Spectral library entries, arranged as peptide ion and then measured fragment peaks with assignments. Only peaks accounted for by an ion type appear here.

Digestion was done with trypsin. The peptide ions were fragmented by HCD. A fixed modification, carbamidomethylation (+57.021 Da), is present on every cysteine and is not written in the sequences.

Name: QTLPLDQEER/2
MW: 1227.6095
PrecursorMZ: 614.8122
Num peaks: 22
175.12 8 y1
183.15 6 int LP-CO
201.12 4 int LD-CO
211.14 3 int LP
212.10 20 b2-H2O
213.09 3 b2-NH3
215.14 3 int TL
229.12 2 int LD
230.11 13 b2
304.16 5 y2
325.19 13 b3-H2O
326.17 2 b3-NH3
343.20 5 b3
443.72 27 y7++
561.26 12 y4
605.81 14 parent-H2O++
676.29 13 y5
789.37 7 y6
869.40 3 y7-NH3
886.42 100 y7
999.51 13 y8
1100.56 2 y9
P(correct): 99%

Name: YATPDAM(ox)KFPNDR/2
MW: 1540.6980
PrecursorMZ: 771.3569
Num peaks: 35
136.08 12 Y immonium
175.12 27 y1
207.11 18 a2
213.09 5 int PD
235.11 47 b2
284.12 5 int PDA
290.15 5 y2
336.15 17 b3
431.16 5 int PDAM(ox)
465.74 7 y8-CH4SO++
497.74 14 y8++
501.24 52 y4
555.26 7 y9++
559.26 6 int PDAM(ox)K
571.78 55 y10-CH4SO++
594.77 6 y10-H2O++
603.78 100 y10++
622.31 28 y11-CH4SO++
645.30 11 y11-H2O++
648.31 35 y5
654.30 38 y11++
689.82 6 y12++
739.36 58 parent-CH4SO++
776.40 17 y6
859.44 11 y7-CH4SO
923.44 9 y7
930.47 12 y8-CH4SO
977.47 5 b9-CH4SO
994.48 12 y8
1041.46 5 b9
1045.50 5 y9-CH4SO
1109.51 8 y9
1142.56 32 y10-CH4SO
1206.56 40 y10
1307.61 5 y11
P(correct): 99%

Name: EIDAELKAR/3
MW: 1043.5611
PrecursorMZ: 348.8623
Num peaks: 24
159.08 41 int DA-CO
173.09 9 int AE-CO
175.12 20 y1
187.07 31 int DA
201.09 10 int AE
215.14 19 a2
225.12 12 b2-H2O
242.19 2 int LK
244.17 25 y4++
246.16 24 y2
299.69 51 y5-H2O++
308.69 10 y5++
316.11 20 int DAE
340.15 7 b3-H2O
344.21 48 y6++
374.25 44 y3
392.72 15 y7-H2O++
393.21 7 y7-NH3++
401.72 100 y7++
458.27 5 y8++
487.33 57 y4
598.37 5 y5-H2O
616.38 43 y5
687.42 2 y6
P(correct): 99%

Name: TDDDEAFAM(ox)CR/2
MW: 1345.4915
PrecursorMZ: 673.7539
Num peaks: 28
120.08 11 F immonium
175.12 30 y1
189.09 28 a2
199.07 8 b2-H2O
217.08 69 b2
231.06 22 int DD
245.08 10 int DE
332.11 27 b3
335.15 29 y2
346.09 7 int DDD
360.10 10 int DDE
418.19 10 y3-CH4SO
429.12 12 b4-H2O
447.14 25 b4
482.18 12 y3
489.22 30 y4-CH4SO
553.22 75 y4
558.17 12 b5-H2O
636.29 65 y5-CH4SO
700.29 100 y5
707.33 52 y6-CH4SO
771.33 79 y6
836.37 26 y7-CH4SO
900.36 34 y7
951.39 26 y8-CH4SO
1015.38 27 y8
1066.42 32 y9-CH4SO
1130.41 31 y9
P(correct): 99%